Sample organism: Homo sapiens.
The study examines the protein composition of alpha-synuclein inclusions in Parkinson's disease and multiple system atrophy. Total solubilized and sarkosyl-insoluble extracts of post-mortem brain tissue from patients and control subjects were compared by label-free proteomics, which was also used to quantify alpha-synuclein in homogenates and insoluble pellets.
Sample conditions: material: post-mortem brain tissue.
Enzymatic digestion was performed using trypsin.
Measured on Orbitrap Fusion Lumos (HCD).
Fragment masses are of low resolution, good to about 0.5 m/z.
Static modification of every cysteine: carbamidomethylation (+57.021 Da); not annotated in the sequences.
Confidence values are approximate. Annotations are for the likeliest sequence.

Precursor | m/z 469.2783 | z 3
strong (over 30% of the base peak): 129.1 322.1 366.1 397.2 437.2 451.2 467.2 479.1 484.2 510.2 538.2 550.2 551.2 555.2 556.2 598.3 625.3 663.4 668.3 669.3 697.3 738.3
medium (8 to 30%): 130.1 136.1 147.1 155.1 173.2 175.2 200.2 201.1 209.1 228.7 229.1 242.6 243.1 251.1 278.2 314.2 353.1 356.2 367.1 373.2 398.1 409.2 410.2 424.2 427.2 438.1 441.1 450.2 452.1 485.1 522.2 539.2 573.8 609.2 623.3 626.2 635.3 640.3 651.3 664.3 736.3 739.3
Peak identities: y4 (397.2), y5 (510.2), y6 (625.3), y7 (738.3), b3 (356.2), b4 (484.2), b4(2+) (242.6), b5 (555.2), b5(2+) (278.2), b6 (668.3), b11(2+) (609.2), b4-NH3 (467.2), b10(2+) or y11-H2O(2+) (573.8), y4 13C (398.1), b5 13C (556.2), y6 13C (626.2), b6 13C (669.3), y7 13C (739.3)
Proposed peptide: KLNQALLDLHALG (99%)
Molecular formula: C63H108N18O18; Precursor mass error: +3.0 ppm; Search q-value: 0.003; Taxon: Homo sapiens; Observed mass: 1404.813 Da; Peptide ends: one end was not made by the enzyme